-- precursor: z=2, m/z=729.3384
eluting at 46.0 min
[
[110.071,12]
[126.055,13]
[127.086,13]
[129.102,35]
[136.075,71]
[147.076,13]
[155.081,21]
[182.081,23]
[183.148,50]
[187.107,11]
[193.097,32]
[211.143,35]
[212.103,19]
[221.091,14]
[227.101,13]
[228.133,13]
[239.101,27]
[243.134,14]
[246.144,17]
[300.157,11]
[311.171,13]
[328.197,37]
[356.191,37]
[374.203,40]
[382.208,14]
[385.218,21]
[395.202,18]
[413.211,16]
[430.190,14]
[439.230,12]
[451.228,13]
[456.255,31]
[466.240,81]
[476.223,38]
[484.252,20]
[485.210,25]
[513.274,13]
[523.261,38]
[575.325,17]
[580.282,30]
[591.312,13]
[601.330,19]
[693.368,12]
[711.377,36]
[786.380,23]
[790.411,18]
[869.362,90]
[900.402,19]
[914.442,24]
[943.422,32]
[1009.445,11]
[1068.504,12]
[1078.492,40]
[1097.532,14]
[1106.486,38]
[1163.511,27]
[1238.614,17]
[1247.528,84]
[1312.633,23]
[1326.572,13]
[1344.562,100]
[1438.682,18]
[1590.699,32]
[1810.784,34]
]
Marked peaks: y1 (182.08); y2 (239.10); y8 (869.36); y12 (1247.53); b2 (211.14); y2-H2O (221.09); y13-H2O (1326.57); a2 (183.15); internal-PPSGH (476.22); Imm-H (110.07); Imm-Y (136.08)
Interpretation: IPPSGHPPESGYGY [90%]
Calculated mass: 1456.6623 Da
Intensity explained: 26%
Bonds covered: 4 of 13
Taxon: Mus musculus
Measured neutral mass: 1456.662 Da
Residues the ladder does not order: I1-P2, P3-H6, P7-Y12

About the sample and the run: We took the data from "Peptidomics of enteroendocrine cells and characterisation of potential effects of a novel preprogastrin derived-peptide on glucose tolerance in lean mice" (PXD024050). Sample from Mus musculus. Digestion protocol: none (no protease). The mass spectrometer used for acquisition was Q Exactive.